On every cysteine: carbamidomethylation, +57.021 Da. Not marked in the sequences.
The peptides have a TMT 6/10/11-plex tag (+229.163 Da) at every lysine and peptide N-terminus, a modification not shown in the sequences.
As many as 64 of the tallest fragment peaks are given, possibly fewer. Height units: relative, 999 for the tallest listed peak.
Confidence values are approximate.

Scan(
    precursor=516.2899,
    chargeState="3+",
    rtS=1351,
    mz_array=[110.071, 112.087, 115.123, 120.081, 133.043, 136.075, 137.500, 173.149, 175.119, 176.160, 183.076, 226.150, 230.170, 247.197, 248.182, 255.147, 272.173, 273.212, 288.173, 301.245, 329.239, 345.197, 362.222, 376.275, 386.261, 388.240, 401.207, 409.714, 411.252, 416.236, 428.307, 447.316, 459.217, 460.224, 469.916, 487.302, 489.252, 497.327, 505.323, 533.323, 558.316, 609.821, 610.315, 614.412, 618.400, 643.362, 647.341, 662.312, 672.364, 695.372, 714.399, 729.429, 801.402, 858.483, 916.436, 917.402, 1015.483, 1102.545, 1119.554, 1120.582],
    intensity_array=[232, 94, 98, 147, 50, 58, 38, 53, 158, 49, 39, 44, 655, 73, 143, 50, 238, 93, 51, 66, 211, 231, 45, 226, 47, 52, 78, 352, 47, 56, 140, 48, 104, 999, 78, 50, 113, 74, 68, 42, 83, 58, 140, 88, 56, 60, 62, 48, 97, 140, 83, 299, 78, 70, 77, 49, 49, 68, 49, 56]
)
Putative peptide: VVSVDENFRPR
Match confidence: 0.99
Other contenders: none
Formula: C65[13C]4H112N19[15N]O20; Calculated mass: 1545.8466 Da; Error: +0.8 ppm; Explained intensity: 50%; Cleavages seen: 8 of 10; Protein: Pregnancy zone protein (PZP, P20742); Residues: 147-157
Peak annotations: 230.170 is cleaved tag | 409.714 is y6++ | 729.429 is b5+ | 272.173 is y2+ | 345.197 is y5++ | 329.239 is b1+ | 175.119 is y1+ | 120.081 is immonium F | 428.307 is b2+ | 672.364 is y5-NH3+ | 112.087 is immonium R-NH3 | 614.412 is b4+ | 558.316 is y4-NH3+ | 401.207 is y6-NH3++ | 801.402 is y6-NH3+ | 916.436 is y7-NH3+ | 497.327 is b3-H2O+ | 858.483 is b6+ | 1102.545 is b8-NH3+ | 301.245 is a1+ | 609.821 is y10++ | 288.173 is y4++ | 255.147 is y2-NH3+ | 1015.483 is y8-NH3+ | 1119.554 is y9+ | 411.252 is y3-NH3+

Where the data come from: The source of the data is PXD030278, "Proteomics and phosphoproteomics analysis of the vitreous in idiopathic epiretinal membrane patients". Sample: Homo sapiens. Conditions of this sample: material: vitreous humor. Proteins were cut into peptides with trypsin. Instrument used: Orbitrap Exploris 480. Fragmentation used: HCD.